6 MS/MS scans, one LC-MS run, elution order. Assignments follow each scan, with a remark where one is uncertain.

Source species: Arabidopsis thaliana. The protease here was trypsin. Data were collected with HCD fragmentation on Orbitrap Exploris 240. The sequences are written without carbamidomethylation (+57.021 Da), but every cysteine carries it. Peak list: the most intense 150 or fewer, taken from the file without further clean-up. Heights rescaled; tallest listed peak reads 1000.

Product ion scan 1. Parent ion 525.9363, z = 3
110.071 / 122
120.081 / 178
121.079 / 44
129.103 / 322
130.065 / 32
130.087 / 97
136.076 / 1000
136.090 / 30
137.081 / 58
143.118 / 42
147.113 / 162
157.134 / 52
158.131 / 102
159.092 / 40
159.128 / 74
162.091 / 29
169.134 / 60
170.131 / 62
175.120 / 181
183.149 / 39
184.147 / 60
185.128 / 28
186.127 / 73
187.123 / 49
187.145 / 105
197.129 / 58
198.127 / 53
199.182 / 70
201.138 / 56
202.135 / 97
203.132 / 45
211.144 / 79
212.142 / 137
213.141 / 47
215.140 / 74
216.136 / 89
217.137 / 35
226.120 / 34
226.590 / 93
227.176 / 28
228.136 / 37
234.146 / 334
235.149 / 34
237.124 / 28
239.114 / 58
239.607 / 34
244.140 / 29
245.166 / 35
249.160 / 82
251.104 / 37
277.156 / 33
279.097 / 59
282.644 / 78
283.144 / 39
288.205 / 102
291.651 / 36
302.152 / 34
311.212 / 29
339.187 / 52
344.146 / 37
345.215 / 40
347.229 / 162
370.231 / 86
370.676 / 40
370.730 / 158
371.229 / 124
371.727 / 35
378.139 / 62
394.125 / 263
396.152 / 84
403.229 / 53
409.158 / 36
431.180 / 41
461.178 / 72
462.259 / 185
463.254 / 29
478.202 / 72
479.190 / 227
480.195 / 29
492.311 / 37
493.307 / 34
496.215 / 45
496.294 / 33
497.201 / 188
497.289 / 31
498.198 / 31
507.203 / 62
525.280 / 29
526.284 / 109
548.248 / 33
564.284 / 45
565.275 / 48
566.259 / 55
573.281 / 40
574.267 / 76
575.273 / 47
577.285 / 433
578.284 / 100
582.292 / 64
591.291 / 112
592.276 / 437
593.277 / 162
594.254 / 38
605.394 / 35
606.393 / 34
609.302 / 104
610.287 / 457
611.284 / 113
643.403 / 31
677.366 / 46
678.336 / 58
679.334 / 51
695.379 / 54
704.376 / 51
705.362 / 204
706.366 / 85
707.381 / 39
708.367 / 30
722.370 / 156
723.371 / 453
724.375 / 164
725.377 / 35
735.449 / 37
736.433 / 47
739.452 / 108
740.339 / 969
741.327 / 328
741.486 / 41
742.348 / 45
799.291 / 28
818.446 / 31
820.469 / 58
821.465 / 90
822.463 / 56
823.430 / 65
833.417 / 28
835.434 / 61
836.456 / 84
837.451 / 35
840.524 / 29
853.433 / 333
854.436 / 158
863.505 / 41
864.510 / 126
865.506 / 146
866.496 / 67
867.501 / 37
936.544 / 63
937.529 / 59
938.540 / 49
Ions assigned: 110.07 = immonium H, 129.10 = y1-H2O, 130.09 = y1-NH3, 136.08 = immonium Y, 137.08 = immonium Y isotope, 147.11 = y1, 187.15 = int. TL-CO, 197.13 = int. TL-H2O, 199.18 = int. LI-CO, 215.14 = int. TL, 216.14 = y2-H2O, 217.14 = y2-H2O isotope, 227.18 = int. LI, 234.15 = y2, 235.15 = y2 isotope, 239.11 = int. HT, 249.16 = int. IY-CO, 251.10 = int. YD-CO, 277.16 = int. IY, 279.10 = int. YD, 344.15 = int. DDL, 347.23 = y3, 370.68 = y6++, 378.14 = b3-H2O, 394.13 = int. YDD, 396.15 = b3, 431.18 = int. DDLS, 462.26 = y4, 479.19 = b4-H2O, 480.20 = b4-H2O isotope, 497.20 = b4, 577.29 = y5, 578.28 = y5 isotope, 582.29 = a5, 592.28 = b5-H2O, 593.28 = b5-H2O isotope, 610.29 = b5, 695.38 = a6, 705.36 = b6-H2O, 706.37 = b6-H2O isotope, 723.37 = b6, 724.38 = b6 isotope, 725.38 = b6 2nd isotope, 740.34 = y6, 818.45 = b7-H2O, 835.43 = y7-H2O, 836.46 = b7, 853.43 = y7, 854.44 = y7 isotope
Putative peptide: EQ[Deamidated]HTLIIYDDLSK - highly likely, 95%
Bonds covered: 10 of 12
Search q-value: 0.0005

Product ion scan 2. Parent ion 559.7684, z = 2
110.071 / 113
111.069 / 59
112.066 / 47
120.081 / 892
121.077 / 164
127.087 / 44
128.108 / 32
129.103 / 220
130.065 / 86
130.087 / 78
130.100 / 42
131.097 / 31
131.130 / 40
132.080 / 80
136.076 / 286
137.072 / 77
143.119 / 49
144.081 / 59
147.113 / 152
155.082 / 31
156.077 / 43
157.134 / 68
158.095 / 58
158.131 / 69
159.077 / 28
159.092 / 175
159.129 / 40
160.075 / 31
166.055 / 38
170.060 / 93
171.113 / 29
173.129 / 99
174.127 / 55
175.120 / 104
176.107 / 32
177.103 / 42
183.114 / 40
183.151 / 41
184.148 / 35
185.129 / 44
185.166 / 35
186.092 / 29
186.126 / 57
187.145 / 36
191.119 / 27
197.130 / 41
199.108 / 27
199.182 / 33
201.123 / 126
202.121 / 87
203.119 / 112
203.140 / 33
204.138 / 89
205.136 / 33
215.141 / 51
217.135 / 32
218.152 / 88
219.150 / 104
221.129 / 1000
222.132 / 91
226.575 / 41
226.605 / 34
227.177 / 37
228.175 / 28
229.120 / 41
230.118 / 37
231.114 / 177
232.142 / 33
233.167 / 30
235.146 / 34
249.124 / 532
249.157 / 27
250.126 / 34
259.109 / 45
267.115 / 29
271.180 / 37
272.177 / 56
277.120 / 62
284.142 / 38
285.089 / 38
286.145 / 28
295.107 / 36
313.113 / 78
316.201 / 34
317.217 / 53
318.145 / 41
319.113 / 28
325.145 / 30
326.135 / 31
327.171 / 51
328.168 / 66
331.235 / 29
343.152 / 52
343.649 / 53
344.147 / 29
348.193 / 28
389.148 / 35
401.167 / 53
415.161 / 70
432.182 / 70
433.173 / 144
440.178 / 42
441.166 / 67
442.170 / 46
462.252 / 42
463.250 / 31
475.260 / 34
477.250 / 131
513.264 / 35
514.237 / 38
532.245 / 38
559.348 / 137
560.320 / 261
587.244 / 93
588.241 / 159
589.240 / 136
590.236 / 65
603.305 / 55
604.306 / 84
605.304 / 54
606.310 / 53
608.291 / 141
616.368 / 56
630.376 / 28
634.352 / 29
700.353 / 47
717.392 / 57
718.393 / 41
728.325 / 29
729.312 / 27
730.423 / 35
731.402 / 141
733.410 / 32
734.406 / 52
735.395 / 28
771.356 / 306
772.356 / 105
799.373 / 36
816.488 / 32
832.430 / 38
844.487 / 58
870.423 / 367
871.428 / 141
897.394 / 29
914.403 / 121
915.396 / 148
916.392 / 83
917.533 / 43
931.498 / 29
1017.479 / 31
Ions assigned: 120.08 = immonium F, 129.10 = y1-H2O, 130.09 = y1-NH3, 136.08 = immonium Y, 143.12 = int. GL-CO, 147.11 = y1, 171.11 = int. GL, 221.13 = a2, 222.13 = a2 isotope, 231.11 = b2-H2O, 249.12 = b2, 250.13 = b2 isotope, 317.22 = y3, 348.19 = b3, 477.25 = y4, 608.29 = y5, 771.36 = y6, 772.36 = y6 isotope, 870.42 = y7, 871.43 = y7 isotope
Putative peptide: TFVYMCGLK - highly likely, 90%
Bonds covered: 6 of 8
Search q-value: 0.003
Peptide ends: one end was not made by the enzyme

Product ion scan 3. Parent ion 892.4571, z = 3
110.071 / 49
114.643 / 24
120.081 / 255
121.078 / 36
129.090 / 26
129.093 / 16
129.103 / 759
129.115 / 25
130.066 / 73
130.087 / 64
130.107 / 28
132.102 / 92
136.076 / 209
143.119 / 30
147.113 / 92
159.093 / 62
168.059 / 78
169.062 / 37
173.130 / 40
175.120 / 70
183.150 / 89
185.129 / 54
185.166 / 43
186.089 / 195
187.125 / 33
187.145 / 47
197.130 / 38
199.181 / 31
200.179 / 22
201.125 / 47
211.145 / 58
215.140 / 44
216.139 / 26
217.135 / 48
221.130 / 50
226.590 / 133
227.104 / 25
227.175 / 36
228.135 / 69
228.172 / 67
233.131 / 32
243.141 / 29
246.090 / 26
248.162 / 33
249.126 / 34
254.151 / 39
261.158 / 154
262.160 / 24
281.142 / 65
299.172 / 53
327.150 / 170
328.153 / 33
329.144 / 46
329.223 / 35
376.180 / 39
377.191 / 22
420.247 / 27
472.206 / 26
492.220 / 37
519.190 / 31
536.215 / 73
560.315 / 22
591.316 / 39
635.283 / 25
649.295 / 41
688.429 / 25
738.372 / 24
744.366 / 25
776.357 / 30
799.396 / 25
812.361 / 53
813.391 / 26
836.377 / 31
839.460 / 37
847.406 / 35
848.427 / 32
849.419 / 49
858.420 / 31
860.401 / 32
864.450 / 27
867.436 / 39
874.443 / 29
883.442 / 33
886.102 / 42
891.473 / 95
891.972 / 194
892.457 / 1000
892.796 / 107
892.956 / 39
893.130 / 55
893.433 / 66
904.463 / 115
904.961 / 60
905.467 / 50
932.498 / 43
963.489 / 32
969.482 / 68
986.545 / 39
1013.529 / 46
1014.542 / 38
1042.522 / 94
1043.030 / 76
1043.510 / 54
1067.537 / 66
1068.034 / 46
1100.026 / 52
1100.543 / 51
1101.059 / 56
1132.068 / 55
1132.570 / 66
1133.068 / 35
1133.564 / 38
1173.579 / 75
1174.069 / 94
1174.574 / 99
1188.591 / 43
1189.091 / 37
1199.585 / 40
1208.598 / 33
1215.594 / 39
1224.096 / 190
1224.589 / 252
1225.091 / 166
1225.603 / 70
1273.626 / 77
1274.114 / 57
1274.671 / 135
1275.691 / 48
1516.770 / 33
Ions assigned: 120.08 = immonium F, 129.10 = y1-H2O, 129.12 = immonium R, 130.09 = y1-NH3, 136.08 = immonium Y, 147.11 = y1, 200.18 = a2, 211.15 = b2-NH3, 228.17 = b2, 261.16 = y2, 262.16 = y2 isotope, 299.17 = int. INA, 329.22 = b3, 376.18 = y3, 519.19 = y4-NH3, 536.22 = y4, 591.32 = b5, 649.30 = y5, 738.37 = b6, 812.36 = y6, 847.41 = y14-NH3++, 849.42 = b7-H2O, 867.44 = b7, 886.10 = precursor-H2O+++, 904.46 = y15++, 904.96 = y15++ isotope, 905.47 = y15++ 2nd isotope, 1013.53 = b17++, 1042.52 = y17++, 1043.03 = y17++ isotope, 1100.03 = y18++, 1173.58 = y19++, 1215.59 = y20-NH3++, 1224.10 = y20++, 1224.59 = y20++ isotope, 1225.09 = y20++ 2nd isotope, 1225.60 = y20++ 3rd isotope, 1273.63 = y21++
Putative peptide: KVTFDFEPFRPINASLYLCDNK with an M+1 precursor - almost certain, 99%
Bonds covered: 13 of 21
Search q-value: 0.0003

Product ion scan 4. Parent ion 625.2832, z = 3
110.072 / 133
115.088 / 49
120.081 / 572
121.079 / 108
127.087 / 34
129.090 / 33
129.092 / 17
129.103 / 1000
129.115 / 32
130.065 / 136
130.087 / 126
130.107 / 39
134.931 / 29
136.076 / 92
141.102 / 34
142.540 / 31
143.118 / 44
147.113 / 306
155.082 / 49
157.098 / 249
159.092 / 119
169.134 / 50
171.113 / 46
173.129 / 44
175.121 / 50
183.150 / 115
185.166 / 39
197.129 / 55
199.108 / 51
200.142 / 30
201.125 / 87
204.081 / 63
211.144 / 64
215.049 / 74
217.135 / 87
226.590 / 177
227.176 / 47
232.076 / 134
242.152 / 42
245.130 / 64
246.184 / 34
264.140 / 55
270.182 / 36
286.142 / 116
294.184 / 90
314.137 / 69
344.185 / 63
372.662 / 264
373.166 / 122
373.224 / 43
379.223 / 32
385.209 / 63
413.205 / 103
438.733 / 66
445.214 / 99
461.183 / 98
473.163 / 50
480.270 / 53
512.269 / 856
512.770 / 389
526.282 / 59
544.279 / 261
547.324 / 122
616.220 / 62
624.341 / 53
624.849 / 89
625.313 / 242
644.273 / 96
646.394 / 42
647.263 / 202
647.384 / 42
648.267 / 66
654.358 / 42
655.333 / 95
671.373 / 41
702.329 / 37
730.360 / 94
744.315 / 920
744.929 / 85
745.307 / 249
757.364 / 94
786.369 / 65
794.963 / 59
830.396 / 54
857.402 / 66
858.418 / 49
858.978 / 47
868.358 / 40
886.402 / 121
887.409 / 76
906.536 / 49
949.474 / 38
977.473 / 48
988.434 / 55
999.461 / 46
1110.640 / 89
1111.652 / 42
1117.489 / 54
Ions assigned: 129.10 = y1-H2O, 130.09 = y1-NH3, 147.11 = y1, 159.09 = immonium W, 204.08 = a2, 232.08 = b2, 314.14 = int. PTD, 372.66 = y6++, 373.17 = y6++ isotope, 413.21 = int. PTDV, 461.18 = y4, 644.27 = b6, 647.26 = y5, 648.27 = y5 isotope, 655.33 = int. PTDVLE, 744.32 = y6, 757.36 = b7, 857.40 = y7, 886.40 = b8, 887.41 = b8 isotope, 988.43 = y8, 1117.49 = y9
Putative peptide: ACPTDVLEMIPWD[Dehydrated]GCK - highly likely, 85%
Bonds covered: 9 of 15
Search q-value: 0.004

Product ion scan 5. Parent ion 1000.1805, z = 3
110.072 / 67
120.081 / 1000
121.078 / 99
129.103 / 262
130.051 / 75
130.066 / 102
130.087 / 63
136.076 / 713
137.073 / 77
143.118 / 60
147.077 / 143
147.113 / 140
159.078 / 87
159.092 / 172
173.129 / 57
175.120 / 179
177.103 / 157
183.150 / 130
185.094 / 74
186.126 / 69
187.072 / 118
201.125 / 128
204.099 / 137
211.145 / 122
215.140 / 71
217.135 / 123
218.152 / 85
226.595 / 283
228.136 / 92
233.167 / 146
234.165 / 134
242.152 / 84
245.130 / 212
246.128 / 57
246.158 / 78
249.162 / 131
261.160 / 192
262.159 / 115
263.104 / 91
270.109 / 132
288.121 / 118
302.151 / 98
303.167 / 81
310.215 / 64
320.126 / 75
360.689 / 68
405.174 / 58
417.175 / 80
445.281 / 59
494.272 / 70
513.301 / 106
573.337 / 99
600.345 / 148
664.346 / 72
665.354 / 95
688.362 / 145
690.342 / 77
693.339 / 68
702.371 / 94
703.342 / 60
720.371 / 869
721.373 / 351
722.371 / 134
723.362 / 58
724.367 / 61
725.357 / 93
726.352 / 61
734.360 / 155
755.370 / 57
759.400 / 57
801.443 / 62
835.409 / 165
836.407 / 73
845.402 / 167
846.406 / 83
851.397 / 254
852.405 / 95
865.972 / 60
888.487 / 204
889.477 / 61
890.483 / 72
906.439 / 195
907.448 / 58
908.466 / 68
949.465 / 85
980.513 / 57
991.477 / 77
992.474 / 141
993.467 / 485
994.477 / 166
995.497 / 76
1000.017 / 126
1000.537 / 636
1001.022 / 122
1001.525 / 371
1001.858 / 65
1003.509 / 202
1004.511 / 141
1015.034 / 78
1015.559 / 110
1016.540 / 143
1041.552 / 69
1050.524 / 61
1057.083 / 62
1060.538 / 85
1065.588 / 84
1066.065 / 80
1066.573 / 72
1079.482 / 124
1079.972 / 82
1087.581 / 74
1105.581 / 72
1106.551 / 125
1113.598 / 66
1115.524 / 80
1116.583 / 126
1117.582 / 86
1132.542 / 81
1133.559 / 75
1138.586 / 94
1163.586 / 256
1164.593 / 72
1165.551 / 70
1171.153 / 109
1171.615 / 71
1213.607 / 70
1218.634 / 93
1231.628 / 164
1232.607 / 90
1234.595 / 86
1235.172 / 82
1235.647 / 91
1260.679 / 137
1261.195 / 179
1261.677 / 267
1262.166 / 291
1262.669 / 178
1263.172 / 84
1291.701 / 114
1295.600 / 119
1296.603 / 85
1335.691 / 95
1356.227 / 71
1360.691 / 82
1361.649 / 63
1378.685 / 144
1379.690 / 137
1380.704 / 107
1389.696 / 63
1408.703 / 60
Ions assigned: 120.08 = immonium F, 129.10 = y1-H2O, 130.09 = y1-NH3, 136.08 = immonium Y, 147.11 = y1, 177.10 = a2, 201.13 = y2-NH3, 218.15 = y2, 228.14 = int. GLG, 302.15 = int. PFG, 320.13 = b3, 417.18 = b4, 445.28 = y4, 573.34 = y5, 688.36 = y6, 690.34 = b13++, 734.36 = b7, 801.44 = y7, 888.49 = y8, 1003.51 = y9, 1004.51 = y9 isotope, 1016.54 = b10, 1087.58 = b11, 1116.58 = y10, 1117.58 = y10 isotope, 1213.61 = y11-H2O, 1231.63 = y11, 1360.69 = y12-H2O, 1361.65 = b13-H2O, 1378.69 = y12, 1379.69 = y12 isotope, 1380.70 = y12 2nd isotope
Putative peptide: GFDPFGLGKPAEYLQFDLDSLDQNLAK - about even, 50%; alternatively GFDPFGLGKPAEYLQFDIDSLDQNLAK - about even, 50%

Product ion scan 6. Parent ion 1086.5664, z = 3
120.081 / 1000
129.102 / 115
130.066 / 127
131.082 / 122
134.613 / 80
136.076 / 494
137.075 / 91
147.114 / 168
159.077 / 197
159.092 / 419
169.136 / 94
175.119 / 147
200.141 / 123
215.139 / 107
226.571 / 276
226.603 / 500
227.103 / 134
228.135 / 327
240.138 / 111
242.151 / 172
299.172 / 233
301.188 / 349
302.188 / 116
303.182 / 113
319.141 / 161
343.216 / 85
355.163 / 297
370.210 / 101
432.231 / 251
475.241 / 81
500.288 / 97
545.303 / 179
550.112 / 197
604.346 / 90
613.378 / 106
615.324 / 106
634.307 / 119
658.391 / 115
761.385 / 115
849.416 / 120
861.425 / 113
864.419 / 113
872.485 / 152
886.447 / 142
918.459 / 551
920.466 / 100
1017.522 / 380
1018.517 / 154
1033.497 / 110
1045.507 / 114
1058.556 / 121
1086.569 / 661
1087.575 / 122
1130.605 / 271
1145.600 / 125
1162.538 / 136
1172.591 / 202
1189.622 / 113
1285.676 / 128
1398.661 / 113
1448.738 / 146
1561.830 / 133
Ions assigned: 120.08 = immonium F, 136.08 = immonium Y, 175.12 = y1, 200.14 = a2, 228.14 = b2, 299.17 = b3, 355.16 = int. DPAA, 370.21 = b4, 872.49 = y8, 1172.59 = y11, 1285.68 = y12, 1448.74 = y13, 1561.83 = y14
Putative peptide: NIAAPLDPAAFSDALVQIYLDNAGDLELVAR with an M+2 precursor - about even, 55%; alternatively NIAAPLDPAAFSDALVQ[Deamidated]IYLDNAGDLELVAR with an M+1 precursor - less likely, 30%